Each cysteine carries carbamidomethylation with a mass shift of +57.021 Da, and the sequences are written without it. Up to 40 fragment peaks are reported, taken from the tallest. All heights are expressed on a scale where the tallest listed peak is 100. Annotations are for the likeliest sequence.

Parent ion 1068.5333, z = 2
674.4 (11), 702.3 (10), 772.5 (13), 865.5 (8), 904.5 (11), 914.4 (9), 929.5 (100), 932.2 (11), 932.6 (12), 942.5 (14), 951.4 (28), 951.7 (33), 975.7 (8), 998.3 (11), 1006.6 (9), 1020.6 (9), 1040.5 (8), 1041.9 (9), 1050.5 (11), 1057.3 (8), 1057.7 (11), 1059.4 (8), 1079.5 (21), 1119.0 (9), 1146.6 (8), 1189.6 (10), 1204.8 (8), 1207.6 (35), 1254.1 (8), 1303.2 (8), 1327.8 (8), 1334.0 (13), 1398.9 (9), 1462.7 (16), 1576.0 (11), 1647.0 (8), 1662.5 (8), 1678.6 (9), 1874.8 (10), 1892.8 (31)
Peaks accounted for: {"y9": 929.5, "y10": 1057.7, "y11": 1204.8, "y13": 1462.7, "y14": 1576.0, "y15": 1647.0, "y18++": 951.7, "b7": 674.4, "b9": 932.6, "b10": 1079.5, "b11": 1207.6, "b18": 1892.8, "y10-NH3": 1040.5, "y18-H2O++": 942.5, "b9-H2O": 914.4, "b11-H2O": 1189.6, "b18-H2O": 1874.8, "a9": 904.5, "parent-H2O++": 1059.4}
Suggested sequence: AYPTGALEEFQPTLM(ox)AGVPK 90%
Elemental formula: C97H150N22O30S
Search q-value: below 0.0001
Protein: AMP-dependent synthetase/ligase domain-containing protein (AB1Y20_017771, A0AB34JMP8)
Organism: Prymnesium parvum
Neutral mass: 2135.052 Da
Order taken from the database: A1-Y2, P3-G5, P12-V18, P19-K20

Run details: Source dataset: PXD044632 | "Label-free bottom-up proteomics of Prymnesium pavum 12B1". The sample derives from Prymnesium parvum. Recorded for this sample: strain: 12B1; material: lyophilized cell pellet; extract: tryptic peptides (urea/SDS lysate). Peptides were generated by digestion with trypsin. Mass spectrometer Orbitrap Fusion, fragmentation CID. Low-resolution MS/MS; allow 0.5 m/z on fragment masses.